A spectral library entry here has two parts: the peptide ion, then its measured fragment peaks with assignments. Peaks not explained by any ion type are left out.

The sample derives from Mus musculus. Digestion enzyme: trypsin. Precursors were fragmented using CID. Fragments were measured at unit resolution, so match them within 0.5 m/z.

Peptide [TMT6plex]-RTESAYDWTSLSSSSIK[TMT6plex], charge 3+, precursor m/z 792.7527
526.77 | 10000 [b7++]
944.63 | 5959 [b15++]
761.52 | 5435 [b11-H2O++]
837.48 | 5360 [y6+]
750.40 | 5022 [y5+]
1001.36 | 4070 [b16++]
670.60 | 4001 [b9++]
376.25 | 3905 [y1+]
663.46 | 3306 [y4+]
714.25 | 2968 [b10++]
489.47 | 2922 [y2+]
901.41 | 2771 [b14++]
857.57 | 2729 [b13++]
576.41 | 2396 [y3+]
1324.65 | 1939 [y10+]
1325.76 | 1894 [y10+ 13C]
892.02 | 1708 [b14-H2O++]
1052.56 | 1655 [b7+]
Posterior probability: 0.99

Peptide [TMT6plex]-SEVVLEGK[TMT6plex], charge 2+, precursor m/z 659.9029
886.35 | 10000 [b6+]
433.22 | 9995 [y2+]
644.23 | 7573 [b4+]
675.17 | 7090 [y4+]
545.11 | 6729 [b3+]
446.15 | 6118 [b2+]
774.24 | 5664 [y5+]
650.69 | 5542 [prec-H2O++]
562.22 | 5210 [y3+]
757.28 | 4492 [b5+]
873.31 | 4490 [y6+]
1002.33 | 1440 [y7+]
376.18 | 1243 [y1+]
676.13 | 1237 [y4+ 13C]
943.33 | 1072 [b7+]
317.11 | 1028 [b1+]
775.17 | 961 [y5+ 13C]
517.24 | 810 [a3+]
418.08 | 744 [a2+]
645.29 | 743 [b4+ 13C]
434.17 | 716 [y2+ 13C]
758.31 | 661 [b5+ 13C]
616.21 | 596 [a4+]
Posterior probability: 0.99

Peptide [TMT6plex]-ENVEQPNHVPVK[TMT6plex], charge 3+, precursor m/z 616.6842
638.86 | 10000 [y9++ or b9++]
572.23 | 8086 [y3+ or b3+]
589.32 | 5439 [b8++]
701.22 | 660 [b4+]
829.15 | 629 [b5+]
671.22 | 529 [y4+]
510.29 | 296 [y7++]
1040.33 | 242 [b7+]
672.20 | 216 [y4+ 13C]
376.18 | 204 [y1+]
1041.35 | 158 [b7+ 13C]
702.39 | 123 [b4+ 13C]
Posterior probability: 0.99